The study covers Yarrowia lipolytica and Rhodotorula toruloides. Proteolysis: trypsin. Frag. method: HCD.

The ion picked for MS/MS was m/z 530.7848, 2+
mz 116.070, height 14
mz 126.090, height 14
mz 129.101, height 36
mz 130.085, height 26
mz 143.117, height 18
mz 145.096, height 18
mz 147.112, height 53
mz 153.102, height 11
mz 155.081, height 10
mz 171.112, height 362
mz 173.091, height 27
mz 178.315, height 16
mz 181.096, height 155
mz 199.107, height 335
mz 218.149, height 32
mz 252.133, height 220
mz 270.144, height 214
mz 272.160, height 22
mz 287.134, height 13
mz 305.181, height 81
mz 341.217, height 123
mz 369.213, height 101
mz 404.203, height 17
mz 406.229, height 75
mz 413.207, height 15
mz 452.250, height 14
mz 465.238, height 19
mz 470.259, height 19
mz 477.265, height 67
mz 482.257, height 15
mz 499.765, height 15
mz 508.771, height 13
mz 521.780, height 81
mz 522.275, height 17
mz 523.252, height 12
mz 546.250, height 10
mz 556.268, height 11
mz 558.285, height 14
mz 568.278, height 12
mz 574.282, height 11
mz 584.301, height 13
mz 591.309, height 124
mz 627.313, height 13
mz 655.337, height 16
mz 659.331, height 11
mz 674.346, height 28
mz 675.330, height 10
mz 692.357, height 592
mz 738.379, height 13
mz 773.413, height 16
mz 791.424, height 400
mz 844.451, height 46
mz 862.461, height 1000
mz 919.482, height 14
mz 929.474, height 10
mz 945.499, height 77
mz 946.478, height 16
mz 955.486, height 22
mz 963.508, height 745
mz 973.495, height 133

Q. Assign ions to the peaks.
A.
mz,ion
147.112,y1 +K
218.149,y2 +A
305.181,y3 +S
406.229,y4 +T
477.265,y5 +A
591.309,y6 +N
692.357,y7 +T
791.424,y8 +V
862.461,y9 +A
963.508,y10 +T
482.257,y10++
199.107,b2 +PT
270.144,b3 +A
369.213,b4 +V
470.259,b5 +T
584.301,b6 +N
655.337,b7 +A
129.101,y1-H2O
130.085,y1-NH3
574.282,y6-NH3
674.346,y7-H2O
675.330,y7-NH3
773.413,y8-H2O
844.451,y9-H2O
945.499,y10-H2O
946.478,y10-NH3
181.096,b2-H2O
252.133,b3-H2O
452.250,b5-H2O
738.379,b8-H2O
171.112,a2
341.217,a4
521.780,p-H2O++
522.275,p-NH3++
145.096,int. TA-CO
155.081,int. TA-H2O
173.091,int. TA
272.160,int. TAV
287.134,int. TNA

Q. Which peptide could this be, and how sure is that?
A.
1) PTAVTNATSAK | secure

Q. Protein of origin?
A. SWI/SNF family DNA-dependent ATPase Ris1 (Rt10032_c01g0253, A0A511K8C9, Rhodotorula toruloides), residues 34 to 44; the same sequence is also encoded elsewhere (other genes: 3).

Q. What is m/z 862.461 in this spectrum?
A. Peak at m/z 862.461, assigned y9: the last 9 residues (AVTNATSAK), charge 1+.

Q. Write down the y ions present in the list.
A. y1, y2, y3, y4, y5, y6, y7, y8, y9 and y10.